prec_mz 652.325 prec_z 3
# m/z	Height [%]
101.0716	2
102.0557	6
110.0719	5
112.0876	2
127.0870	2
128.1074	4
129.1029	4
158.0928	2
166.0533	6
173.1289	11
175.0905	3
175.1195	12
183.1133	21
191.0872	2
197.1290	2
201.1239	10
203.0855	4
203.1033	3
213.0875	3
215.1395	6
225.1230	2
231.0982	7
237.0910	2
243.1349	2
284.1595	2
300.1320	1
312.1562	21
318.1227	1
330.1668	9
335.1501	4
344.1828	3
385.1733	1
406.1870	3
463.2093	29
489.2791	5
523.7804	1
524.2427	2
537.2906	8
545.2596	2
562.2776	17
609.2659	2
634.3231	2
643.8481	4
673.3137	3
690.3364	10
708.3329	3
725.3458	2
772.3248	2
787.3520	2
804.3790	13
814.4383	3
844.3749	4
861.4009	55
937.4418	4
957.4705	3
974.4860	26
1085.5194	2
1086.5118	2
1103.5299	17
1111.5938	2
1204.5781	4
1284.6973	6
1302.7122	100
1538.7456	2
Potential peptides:
1. (+26.02)-AEAAETVTSAQEHATRTR	20%
2. RLC(+57.02)DRPAWIRGM(+15.99)DHR	5%
More than one sequence is compatible with the scan.
Measured neutral mass: 1953.953 Da
Assigned peaks (first sequence): 175.1195 (y1), 957.4705 (b10), 1085.5194 (b11), 158.0928 (y1-NH3), 101.0716 (Q immonium), 102.0557 (E immonium), 110.0719 (H immonium), 112.0876 (R-NH3 immonium)

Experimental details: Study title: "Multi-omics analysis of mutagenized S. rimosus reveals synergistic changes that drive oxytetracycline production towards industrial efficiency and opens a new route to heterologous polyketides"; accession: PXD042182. The specimen is from Streptomyces rimosus subsp. rimosus. Digestion protease: trypsin. Measurements were performed with Q Exactive HF as the instrument. The peak lists were processed by MaxQuant, which moves fragments of known charge to their 1+ m/z.